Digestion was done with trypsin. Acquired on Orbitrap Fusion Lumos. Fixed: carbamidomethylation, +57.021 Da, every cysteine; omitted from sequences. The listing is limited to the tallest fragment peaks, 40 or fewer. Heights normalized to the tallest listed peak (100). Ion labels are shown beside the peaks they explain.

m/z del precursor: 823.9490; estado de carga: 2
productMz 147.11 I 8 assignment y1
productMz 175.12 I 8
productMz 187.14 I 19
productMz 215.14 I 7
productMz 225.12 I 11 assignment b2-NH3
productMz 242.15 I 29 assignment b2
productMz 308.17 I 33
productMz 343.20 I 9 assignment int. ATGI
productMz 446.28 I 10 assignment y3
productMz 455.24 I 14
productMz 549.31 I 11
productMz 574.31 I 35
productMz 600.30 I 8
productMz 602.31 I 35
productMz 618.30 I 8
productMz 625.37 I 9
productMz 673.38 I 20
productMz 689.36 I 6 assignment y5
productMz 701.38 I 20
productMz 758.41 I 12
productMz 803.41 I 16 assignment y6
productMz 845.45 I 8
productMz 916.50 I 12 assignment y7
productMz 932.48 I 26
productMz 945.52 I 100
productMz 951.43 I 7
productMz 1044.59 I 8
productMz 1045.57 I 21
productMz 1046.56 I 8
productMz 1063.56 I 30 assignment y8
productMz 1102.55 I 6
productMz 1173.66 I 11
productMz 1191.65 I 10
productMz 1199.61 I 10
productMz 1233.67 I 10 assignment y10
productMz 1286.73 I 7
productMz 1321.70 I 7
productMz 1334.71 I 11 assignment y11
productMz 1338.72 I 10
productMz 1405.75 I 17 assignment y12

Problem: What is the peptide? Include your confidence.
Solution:
1. IQATGIFINNEWLK 99%

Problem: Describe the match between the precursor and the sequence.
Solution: The calculated m/z equals 823.9487; accordingly, the error equals +0.4 ppm.

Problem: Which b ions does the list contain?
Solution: b2.

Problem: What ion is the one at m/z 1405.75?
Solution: The peak at m/z 1405.75 comes from y12, that is, the last 12 residues (ATGIFINNEWLK), charge 1+.